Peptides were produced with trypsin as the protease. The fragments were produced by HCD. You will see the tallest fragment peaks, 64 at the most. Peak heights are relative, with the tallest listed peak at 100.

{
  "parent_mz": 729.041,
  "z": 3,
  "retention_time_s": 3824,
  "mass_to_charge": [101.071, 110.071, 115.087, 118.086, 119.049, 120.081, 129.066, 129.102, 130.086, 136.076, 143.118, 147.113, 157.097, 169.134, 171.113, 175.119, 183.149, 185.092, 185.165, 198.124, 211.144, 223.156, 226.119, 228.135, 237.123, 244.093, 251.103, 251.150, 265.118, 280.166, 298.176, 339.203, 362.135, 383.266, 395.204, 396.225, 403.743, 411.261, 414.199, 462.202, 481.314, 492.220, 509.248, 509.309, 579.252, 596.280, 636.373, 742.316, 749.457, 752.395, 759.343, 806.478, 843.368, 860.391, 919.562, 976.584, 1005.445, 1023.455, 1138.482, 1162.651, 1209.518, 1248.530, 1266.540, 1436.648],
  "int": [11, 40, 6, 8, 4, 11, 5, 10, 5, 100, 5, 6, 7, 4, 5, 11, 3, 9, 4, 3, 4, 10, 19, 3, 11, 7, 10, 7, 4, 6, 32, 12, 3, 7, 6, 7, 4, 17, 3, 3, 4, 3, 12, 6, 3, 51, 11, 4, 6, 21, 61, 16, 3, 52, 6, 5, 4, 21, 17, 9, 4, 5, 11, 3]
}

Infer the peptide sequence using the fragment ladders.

The neutral mass is 2184.101 Da for the 3+ precursor at m/z 729.041.

y ladder, read from the C-terminal end, beginning with water plus a proton (19.018):
y1 175.119: +156.101 = R
y3 395.204: +220.085 = perhaps G + Y (order unknown)
y4 509.248: +114.044 = N
y5 596.280: +87.032 = S
y6 759.343: +163.063 = Y
y7 860.391: +101.048 = T
y8 1023.455: +163.064 = Y
y9 1138.482: +115.027 = D
y10 1209.518: +71.036 = A
y11 1266.540: +57.022 = G
y13 1436.648: +170.108 = perhaps A + V, or G + L/I (order unknown)
Remainder from the last y ion to MH+: 748.46 = a stretch of undetermined residues

b series, read from the N-terminus, beginning at a proton (1.007):
b2 185.092: +184.085 = perhaps P + S (order unknown)
b3 298.176: +113.084 = L/I
b4 411.261: +113.085 = L/I
b6 636.373: +225.112 = perhaps P + Q (order unknown)
b7 749.457: +113.084 = L/I
b8 806.478: +57.021 = G
b9 919.562: +113.084 = L/I
b10 976.584: +57.022 = G
b? 1162.651: +186.067 = perhaps W, or A + D, or E + G (order unknown)

What the steps support is {184.085}LL{225.112}LGLGADYTYSN{220.085}R; they leave the rest open. L = Leu or Ile.

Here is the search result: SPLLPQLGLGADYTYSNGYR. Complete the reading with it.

Gap 184.085 -> SP (184.085)
Gap 225.112 -> PQ (225.111)
Gap 220.085 -> GY (220.085)
Whole peptide: calculated 2184.085 Da, measured 2184.101.

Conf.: 99%
Interpreted peaks: 101.071 -> immonium Q; 129.066 -> GA internal; 136.076 -> immonium Y; 143.118 -> LG-CO internal; 157.097 -> a2; 171.113 -> LG internal; 175.119 -> y1; 183.149 -> PL-CO internal; 185.092 -> b2; 198.124 -> PQ-CO internal; 211.144 -> PL internal; 226.119 -> PQ internal; 228.135 -> GLG internal; 237.123 -> YT-CO internal; 244.093 -> GAD internal; 251.103 -> YS internal; 265.118 -> YT internal; 280.166 -> b3-H2O; 298.176 -> b3; 339.203 -> LPQ internal; 383.266 -> a4; 395.204 -> y3; 396.225 -> PQLG internal; 411.261 -> b4; 492.220 -> y4-NH3; 509.248 -> y4; 509.309 -> PQLGL internal; 579.252 -> y5-NH3; 596.280 -> y5; 636.373 -> b6; 742.316 -> y6-NH3; 749.457 -> b7; 759.343 -> y6; 806.478 -> b8; 843.368 -> y7-NH3; 860.391 -> y7; 919.562 -> b9; 976.584 -> b10; 1005.445 -> y8-H2O; 1023.455 -> y8; 1138.482 -> y9; 1162.651 -> b12; 1209.518 -> y10; 1248.530 -> y11-H2O; 1266.540 -> y11; 1436.648 -> y13